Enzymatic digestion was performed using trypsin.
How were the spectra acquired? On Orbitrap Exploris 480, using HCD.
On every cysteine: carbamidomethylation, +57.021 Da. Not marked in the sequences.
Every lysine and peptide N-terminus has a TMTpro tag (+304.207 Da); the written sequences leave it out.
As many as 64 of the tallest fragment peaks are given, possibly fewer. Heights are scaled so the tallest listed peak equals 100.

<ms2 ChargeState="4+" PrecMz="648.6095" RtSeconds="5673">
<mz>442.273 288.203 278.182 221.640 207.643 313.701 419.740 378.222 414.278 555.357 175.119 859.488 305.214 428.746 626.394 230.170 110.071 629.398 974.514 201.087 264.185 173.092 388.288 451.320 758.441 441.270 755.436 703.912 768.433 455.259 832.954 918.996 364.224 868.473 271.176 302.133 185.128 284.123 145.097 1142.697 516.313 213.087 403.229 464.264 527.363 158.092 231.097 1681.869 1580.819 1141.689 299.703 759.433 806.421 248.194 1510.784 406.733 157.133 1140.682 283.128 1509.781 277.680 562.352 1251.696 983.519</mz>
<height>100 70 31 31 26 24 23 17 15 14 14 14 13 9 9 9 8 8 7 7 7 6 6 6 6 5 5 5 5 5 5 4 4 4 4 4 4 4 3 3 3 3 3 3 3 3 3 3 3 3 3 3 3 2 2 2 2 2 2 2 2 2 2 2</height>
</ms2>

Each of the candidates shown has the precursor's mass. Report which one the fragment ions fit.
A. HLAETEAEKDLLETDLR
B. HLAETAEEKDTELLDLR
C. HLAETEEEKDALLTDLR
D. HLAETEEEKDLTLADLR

Option B.

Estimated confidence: 0.99
Ion assignments: y1 (175.119) | y2 (288.203) | y3 (403.229) | y4 (516.313) | y5 (629.398) | y6 (758.441) | y7 (859.488) | y8 (974.514) | y9²⁺ (703.912) | y10²⁺ (768.433) | y11²⁺ (832.954) | y12²⁺ (868.473) | y13²⁺ (918.996) | y14²⁺ (983.519) | b1 (442.273) | b1²⁺ (221.640) | b2 (555.357) | b2²⁺ (278.182) | b3 (626.394) | b3²⁺ (313.701) | b4 (755.436) | b4²⁺ (378.222) | b5²⁺ (428.746) | b6²⁺ (464.264) | y1-NH3 (158.092) | y2-NH3 (271.176) | y10-H2O²⁺ (759.433) | b5-H2O²⁺ (419.740) | b6-H2O²⁺ (455.259) | a1 (414.278) | a2 (527.363) | TA-CO internal (145.097) | LA-CO internal (157.133) | TA internal (173.092) | LA internal (185.128) | AE internal (201.087) | ET-H2O internal (213.087) | ET internal (231.097) | AET-H2O internal (284.123) | AET internal (302.133) | EK internal (562.352) | EEKD internal (806.421) | immonium H (110.071) | cleaved tag (305.214)